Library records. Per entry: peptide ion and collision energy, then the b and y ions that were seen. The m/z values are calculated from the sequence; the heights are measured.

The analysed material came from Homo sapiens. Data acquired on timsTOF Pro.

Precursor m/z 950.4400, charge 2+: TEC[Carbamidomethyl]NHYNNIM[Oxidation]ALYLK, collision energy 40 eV
536.3442 ... 97 (y4)
607.3813 ... 59 (y5)
642.2300 ... 74 (b5)
919.3363 ... 57 (b7)
981.5438 ... 100 (y8)
1095.5867 ... 48 (y9)

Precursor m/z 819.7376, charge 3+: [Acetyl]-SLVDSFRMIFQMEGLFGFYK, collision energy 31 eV
243.1339 ... 45 (b2)
480.7449 ... 100 (y8^2)
514.2660 ... 69 (y4)
749.3651 ... 60 (b12^2)
774.4185 ... 59 (y6)
842.3971 ... 45 (b14^2)
957.4757 ... 80 (y15^2)
960.4825 ... 39 (y8)
1058.5051 ... 41 (y17^2)
1074.5183 ... 56 (b18^2)
1164.5814 ... 83 (y19^2)

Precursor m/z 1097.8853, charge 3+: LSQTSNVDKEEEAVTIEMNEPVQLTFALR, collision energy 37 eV
288.2030 ... 37 (y2)
359.2401 ... 67 (y3)
430.2296 ... 38 (b4)
506.3085 ... 64 (y4)
522.8137 ... 100 (y9^2)
587.3350 ... 37 (y10^2)
607.3562 ... 46 (y5)
644.3564 ... 40 (y11^2)
680.8150 ... 69 (b12^2)
709.8766 ... 38 (y12^2)
716.3336 ... 55 (b13^2)
720.4403 ... 57 (y6)
730.3730 ... 32 (b7)
765.8677 ... 32 (b14^2)
774.3979 ... 31 (y13^2)
816.3916 ... 30 (b15^2)
830.9400 ... 47 (y14^2)
848.4988 ... 59 (y7)
872.9336 ... 19 (b16^2)
881.4638 ... 83 (y15^2)
937.4549 ... 71 (b17^2)
947.5673 ... 32 (y8)
973.4949 ... 36 (b9)
1002.9752 ... 32 (b18^2)
1044.6200 ... 70 (y9)
1059.9966 ... 48 (b19^2)
1102.5375 ... 69 (b10)
1124.5179 ... 62 (b20^2)
1173.0443 ... 23 (b21^2)
1173.6626 ... 18 (y10)
1286.6078 ... 64 (b23^2)
1287.7056 ... 34 (y11)
1343.1498 ... 57 (b24^2)
1360.6227 ... 31 (b12)
1418.7461 ... 4 (y12)
1502.7264 ... 32 (b27^2)
1530.7281 ... 25 (b14)
1547.7887 ... 23 (y13)
1559.2684 ... 31 (b28^2)